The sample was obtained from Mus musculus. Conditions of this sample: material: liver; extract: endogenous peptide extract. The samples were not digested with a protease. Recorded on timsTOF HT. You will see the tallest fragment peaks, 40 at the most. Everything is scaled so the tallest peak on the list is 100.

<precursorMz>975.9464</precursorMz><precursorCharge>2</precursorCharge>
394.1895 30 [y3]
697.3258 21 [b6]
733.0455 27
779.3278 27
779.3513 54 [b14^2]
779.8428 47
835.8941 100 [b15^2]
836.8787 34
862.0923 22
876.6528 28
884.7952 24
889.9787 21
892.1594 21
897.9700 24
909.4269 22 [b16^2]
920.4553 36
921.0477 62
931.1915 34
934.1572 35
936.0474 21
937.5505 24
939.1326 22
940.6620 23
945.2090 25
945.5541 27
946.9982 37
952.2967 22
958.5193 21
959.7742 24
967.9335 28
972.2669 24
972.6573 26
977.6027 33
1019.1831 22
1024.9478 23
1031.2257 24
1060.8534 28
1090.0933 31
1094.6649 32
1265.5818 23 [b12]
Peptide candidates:
1. FHPEVSPGPTDTEYLFD - 90%
Modifications: none
Chemical formula: C90H123N19O30
Mass error: +5.1 ppm
Backbone bonds with an ion: 5 of 16
Species: Mus musculus
Precursor neutral mass: 1949.878 Da
Order taken from the database: F1-S6, P7-T12, E13-Y14